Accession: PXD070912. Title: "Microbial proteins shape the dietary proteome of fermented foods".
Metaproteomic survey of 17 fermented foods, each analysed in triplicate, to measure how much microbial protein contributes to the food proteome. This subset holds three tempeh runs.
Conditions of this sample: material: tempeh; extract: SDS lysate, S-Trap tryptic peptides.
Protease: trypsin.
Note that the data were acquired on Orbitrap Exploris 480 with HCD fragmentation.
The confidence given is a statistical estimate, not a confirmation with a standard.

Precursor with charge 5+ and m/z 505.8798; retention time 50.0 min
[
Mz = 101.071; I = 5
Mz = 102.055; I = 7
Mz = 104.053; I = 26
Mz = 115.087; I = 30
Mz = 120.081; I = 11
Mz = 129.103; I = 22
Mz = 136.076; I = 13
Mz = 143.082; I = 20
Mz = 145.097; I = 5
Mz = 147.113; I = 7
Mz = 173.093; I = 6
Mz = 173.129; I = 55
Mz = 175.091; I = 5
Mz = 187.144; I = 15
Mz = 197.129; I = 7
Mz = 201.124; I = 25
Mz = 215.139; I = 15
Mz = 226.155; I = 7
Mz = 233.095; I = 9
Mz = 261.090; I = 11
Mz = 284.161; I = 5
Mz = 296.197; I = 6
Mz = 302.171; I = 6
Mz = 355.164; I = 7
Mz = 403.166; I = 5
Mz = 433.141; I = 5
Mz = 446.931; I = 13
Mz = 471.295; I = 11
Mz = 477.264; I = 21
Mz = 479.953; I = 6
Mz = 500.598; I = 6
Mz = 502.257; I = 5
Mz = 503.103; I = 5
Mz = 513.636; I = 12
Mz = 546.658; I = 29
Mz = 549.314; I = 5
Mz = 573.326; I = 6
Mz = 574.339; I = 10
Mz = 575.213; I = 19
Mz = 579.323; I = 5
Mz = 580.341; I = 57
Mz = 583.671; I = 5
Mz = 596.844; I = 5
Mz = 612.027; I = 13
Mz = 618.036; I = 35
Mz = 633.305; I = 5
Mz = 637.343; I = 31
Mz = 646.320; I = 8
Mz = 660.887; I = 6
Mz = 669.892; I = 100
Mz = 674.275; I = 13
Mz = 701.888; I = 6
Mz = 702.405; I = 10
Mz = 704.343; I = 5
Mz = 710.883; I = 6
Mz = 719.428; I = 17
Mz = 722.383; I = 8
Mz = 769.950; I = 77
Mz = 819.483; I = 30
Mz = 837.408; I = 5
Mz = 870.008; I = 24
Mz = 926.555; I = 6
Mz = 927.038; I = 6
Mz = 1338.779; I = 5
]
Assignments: y1 (147.113), y4 (471.295), y11 (1338.779), y11 2+ (669.892), y11 3+ (446.931), y12 2+ (719.428), y12 3+ (479.953), y13 2+ (769.950), y13 3+ (513.636), y14 2+ (819.483), y14 3+ (546.658), y15 2+ (870.008), y15 3+ (580.341), y16 2+ (926.555), y16 3+ (618.036), b2 (143.082), b4 (403.166), b6 (575.213), y1-H2O (129.103), y11-H2O 2+ (660.887), a2 (115.087), int. TV-CO (173.129), int. LT-CO (187.144), int. VP (197.129), int. TV (201.124), int. LT (215.139), int. PK (226.155), int. ME-CO (233.095), int. ME (261.090), int. TVT-H2O (284.161), int. TVT (302.171), int. MEN(+0.98)G (433.141), Imm-Q (101.071), Imm-E (102.055), Imm-M (104.053)
Possible identities: {"AAMEN(+0.98)GVLTVTVPKEEQKKPQVK": "95%"}
Modified residues: deamidation on N5
Molecular formula: C110H189N29O36S
Monoisotopic mass: 2524.3571 Da
Error: +2.2 ppm
Cleavages seen: 11 of 22
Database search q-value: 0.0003
Precursor neutral mass: 2524.363 Da